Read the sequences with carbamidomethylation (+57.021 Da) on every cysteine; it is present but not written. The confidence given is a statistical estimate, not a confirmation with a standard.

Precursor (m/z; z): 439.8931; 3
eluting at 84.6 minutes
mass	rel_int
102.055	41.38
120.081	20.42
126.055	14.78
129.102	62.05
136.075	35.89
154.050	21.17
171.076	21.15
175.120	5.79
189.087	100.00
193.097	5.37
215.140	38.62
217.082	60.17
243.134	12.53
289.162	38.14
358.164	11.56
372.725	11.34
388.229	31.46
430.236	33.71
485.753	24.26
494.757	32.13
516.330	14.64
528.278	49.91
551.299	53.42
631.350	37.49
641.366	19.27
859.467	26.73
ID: SEIEDIDKVGGR (confidence 99%)
Monoisotopic mass: 1316.6572 Da
Matched intensity: 70%
Bond coverage: 9 of 11
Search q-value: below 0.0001
Observed mass: 1316.657 Da
Order not fixed by the main ion series: S1-E2
Ions assigned: imm. E at 102.055, y1 at 175.120, a2 at 189.087, EI-CO internal at 215.140, b2 at 217.082, EI internal at 243.134, y3 at 289.162, IED internal at 358.164, y7²⁺ at 372.725, y4 at 388.229, y8²⁺ at 430.236, y9-H2O²⁺ at 485.753, y9²⁺ at 494.757, y5 at 516.330, y10²⁺ at 551.299, y6 at 631.350, y8 at 859.467

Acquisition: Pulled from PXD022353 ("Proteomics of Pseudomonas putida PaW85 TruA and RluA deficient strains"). Source species: Pseudomonas putida KT2440. Experimental condition: strain: PaW85 (KT2440 isogenic); material: whole cells; genotype: truA deletion; medium: M9 glucose + casamino acids; time: mid-log phase. Digestion enzyme: trypsin. Spectra were acquired on LTQ Orbitrap XL.